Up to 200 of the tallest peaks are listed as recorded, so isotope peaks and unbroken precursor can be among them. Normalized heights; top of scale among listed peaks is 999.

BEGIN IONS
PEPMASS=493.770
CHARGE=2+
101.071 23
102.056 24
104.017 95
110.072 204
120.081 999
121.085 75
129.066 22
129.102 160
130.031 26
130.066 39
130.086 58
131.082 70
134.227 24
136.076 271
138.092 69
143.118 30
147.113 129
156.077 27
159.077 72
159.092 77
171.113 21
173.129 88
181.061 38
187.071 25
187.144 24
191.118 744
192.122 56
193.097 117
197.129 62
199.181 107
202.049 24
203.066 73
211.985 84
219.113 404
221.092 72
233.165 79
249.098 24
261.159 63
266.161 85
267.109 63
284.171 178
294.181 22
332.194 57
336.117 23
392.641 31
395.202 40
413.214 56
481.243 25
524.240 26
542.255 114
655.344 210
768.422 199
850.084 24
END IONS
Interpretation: AFLIEEHK
Probability: 0.99
Mods: none | Formula: C46H71N11O13 | Theoretical neutral mass: 985.5233 Da | Protein: Threonine--tRNA ligase 1 (thrS, P18255) | Species: Bacillus subtilis | Precursor neutral mass: 985.525 Da
Interpreted peaks:
y1 +K: 147.113
y2 +H: 284.171
y3 +E: 413.214
y4 +E: 542.255
y5 +I: 655.344
y6 +L: 768.422
b2 +AF: 219.113
b3 +L: 332.194
y1-H2O: 129.102
y1-NH3: 130.086
y2-H2O: 266.161
y3-H2O: 395.202
y4-H2O: 524.240
a2: 191.118
int FL-CO: 233.165
int EH-H2O: 249.098
int FL: 261.159
int EH: 267.109
imm E: 102.056
imm H: 110.072
imm F: 120.081
imm F isotope: 121.085
a2 isotope: 192.122

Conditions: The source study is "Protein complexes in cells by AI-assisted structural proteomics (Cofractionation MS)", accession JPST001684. The sample material stems from Bacillus subtilis subsp. subtilis str. 168. Recorded for this sample: strain: 168. The peptides come from proteins digested with trypsin. The peptides were measured on Q Exactive.